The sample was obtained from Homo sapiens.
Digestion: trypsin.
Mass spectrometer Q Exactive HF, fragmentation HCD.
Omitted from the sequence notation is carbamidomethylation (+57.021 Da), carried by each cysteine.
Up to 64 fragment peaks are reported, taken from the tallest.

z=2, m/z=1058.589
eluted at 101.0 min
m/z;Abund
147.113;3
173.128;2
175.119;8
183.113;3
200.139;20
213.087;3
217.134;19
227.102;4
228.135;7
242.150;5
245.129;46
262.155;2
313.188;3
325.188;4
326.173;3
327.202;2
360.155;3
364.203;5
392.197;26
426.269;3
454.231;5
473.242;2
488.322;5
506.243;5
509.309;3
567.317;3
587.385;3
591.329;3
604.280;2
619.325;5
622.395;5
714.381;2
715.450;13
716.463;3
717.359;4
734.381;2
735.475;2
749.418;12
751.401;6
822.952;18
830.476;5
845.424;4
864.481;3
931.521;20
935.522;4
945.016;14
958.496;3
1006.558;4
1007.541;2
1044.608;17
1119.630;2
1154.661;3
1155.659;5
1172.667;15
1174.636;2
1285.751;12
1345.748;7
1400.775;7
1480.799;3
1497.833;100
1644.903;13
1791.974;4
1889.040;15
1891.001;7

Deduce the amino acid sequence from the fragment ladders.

The precursor appears at m/z 1058.589 with charge 2+; its neutral mass is 2115.163 Da.

Starting from water plus a proton (19.018), the y series reads from the C-terminus:
y1 175.119: +156.101 = R
y? 488.322: +313.203 = an unread stretch
y? 587.385: +99.063 = V
y? 715.450: +128.065 = Q
y? 830.476: +115.026 = D
y? 931.521: +101.045 = T
y? 1044.608: +113.087 = L/I
y? 1172.667: +128.059 = Q
y? 1285.751: +113.084 = L/I
y? 1400.775: +115.024 = D
y? 1497.833: +97.058 = P
y? 1644.903: +147.070 = F
y? 1791.974: +147.071 = F
y? 1889.040: +97.066 = P
Gap between the last y ion and the whole peptide (MH+): 227.13 = a gap that fits A + R, or L/I + N, or Q + V (order open)

From the N-terminus, the b series, with one proton (1.007) as its origin:
b2 228.135: +227.128 = a gap that fits A + R, or L/I + N, or Q + V (order open)
b3 325.188: +97.053 = P
b5 619.325: +294.137 = a gap consistent with F + F

Reading, N- to C-terminus: [227.128 Da]PFFPDLQLTDQV[313.203 Da]R (unresolved stretches are given as masses). Any L could be I.

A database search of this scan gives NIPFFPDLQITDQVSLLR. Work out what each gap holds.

227.128: NI, 227.127 by calculation
313.203: SLL, 313.200 by calculation
Whole peptide: calculated 2115.136 Da, measured 2115.163.

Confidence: 90%
Matched peaks: 1497.83 (y13+) | 245.13 (int. PF) | 392.20 (int. PFF) | 200.14 (a2+) | 931.52 (y8+) | 217.13 (int. PF-CO) | 822.95 (y14++) | 1044.61 (y9+) | 1889.04 (y16+) | 1172.67 (y10+) | 945.02 (y16++) | 1644.90 (y14+) | 715.45 (y6+) | 1285.75 (y11+) | 749.42 (y13++) | 175.12 (y1+) | 228.14 (b2+) | 1400.78 (y12+) | 830.48 (y7+) | 454.23 (int. PDLQ) | 619.33 (b5+) | 488.32 (y4+) | 242.15 (int. LQ) | 1791.97 (y15+) | 717.36 (int. PFFPDL) | 325.19 (b3+) | 567.32 (int. PDLQI) | 591.33 (a5+) | 1480.80 (y13-NH3+) | 213.09 (int. PD) | 587.39 (y5+) | 326.17 (int. PDL) | 1154.66 (y10-H2O+) | 360.16 (int. FPD) | 604.28 (int. PFFPD) | 473.24 (int. FPDL)